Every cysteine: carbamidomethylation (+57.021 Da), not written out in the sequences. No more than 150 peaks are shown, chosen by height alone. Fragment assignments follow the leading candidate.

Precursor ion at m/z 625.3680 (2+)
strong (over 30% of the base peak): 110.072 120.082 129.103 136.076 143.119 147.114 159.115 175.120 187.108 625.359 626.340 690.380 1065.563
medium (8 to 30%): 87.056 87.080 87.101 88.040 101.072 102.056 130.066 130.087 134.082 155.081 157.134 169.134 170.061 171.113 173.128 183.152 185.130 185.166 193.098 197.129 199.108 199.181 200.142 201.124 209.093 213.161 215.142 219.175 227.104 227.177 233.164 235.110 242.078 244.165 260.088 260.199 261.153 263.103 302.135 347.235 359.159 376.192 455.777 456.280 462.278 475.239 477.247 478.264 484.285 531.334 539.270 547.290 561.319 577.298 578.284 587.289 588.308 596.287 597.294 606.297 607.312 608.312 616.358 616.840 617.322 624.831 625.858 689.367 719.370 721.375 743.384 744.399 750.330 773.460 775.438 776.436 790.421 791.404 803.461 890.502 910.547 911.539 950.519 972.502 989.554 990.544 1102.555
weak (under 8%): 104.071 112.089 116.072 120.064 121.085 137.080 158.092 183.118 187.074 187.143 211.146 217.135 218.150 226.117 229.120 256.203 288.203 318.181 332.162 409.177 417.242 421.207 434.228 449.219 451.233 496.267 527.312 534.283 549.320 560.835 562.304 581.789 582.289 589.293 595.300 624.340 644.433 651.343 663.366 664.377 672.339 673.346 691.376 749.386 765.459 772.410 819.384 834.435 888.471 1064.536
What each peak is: y1-H2O 129.10, imm(H) 110.07, y1 147.11, y1-NH3 130.09, b2 227.10, y8++ 455.78, precursor-H2O++ 616.36, a1 102.06, b7 790.42, y8 910.55, b5 606.30, precursor-NH3++ 616.84, b4 477.25, b6 719.37, b2-H2O 209.09, b9-H2O 972.50, a2 199.11, b9 990.54, y2 260.20, y3 347.24, y8++ 13C 456.28, y10++ 560.84, y6 644.43, int HEIA 451.23, b7-H2O 772.41
Peptide: [Formyl]-TPLHEIALSIK (favoured)

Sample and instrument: Organism(s): Homo sapiens. Experimental condition: material: kidney biopsy, formalin-fixed paraffin-embedded; clinical group: focal segmental glomerulosclerosis (children). The proteins had been digested by trypsin. Recorded with HCD fragmentation (instrument: Q Exactive HF).